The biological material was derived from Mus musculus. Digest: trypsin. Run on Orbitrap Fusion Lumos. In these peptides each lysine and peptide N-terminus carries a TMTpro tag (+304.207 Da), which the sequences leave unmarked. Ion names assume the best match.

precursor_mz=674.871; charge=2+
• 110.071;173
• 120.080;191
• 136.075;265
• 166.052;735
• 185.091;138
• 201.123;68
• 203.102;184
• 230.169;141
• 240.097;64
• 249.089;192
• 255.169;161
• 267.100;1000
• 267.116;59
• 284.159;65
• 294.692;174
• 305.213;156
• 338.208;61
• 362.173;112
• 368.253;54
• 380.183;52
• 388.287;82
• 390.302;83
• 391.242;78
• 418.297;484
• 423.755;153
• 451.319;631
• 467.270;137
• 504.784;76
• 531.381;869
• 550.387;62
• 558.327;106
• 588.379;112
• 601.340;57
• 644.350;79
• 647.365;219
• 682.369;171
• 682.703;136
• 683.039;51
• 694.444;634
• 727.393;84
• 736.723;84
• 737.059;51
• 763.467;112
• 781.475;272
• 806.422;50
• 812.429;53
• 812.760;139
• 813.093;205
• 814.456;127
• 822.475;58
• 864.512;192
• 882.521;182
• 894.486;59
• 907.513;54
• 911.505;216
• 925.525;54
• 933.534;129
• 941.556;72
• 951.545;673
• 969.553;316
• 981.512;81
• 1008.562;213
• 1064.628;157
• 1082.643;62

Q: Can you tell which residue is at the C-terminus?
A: Methionine (M).

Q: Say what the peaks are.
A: 166.052 = y1, 267.100 = y2, 380.183 = y3, 418.297 = b1, 531.381 = b2, 694.444 = b3, 781.475 = b4, 882.521 = b5, 969.553 = b6, 1082.643 = b7, 203.102 = y2-CH4SO, 249.089 = y2-H2O, 362.173 = y3-H2O, 763.467 = b4-H2O, 864.512 = b5-H2O, 951.545 = b6-H2O, 1064.628 = b7-H2O, 390.302 = a1, 941.556 = a6, 201.123 = internal SL, 136.075 = imm. Y, 305.213 = intact tag

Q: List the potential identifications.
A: LIYSTSLTM(+15.99) (confidence 0.99)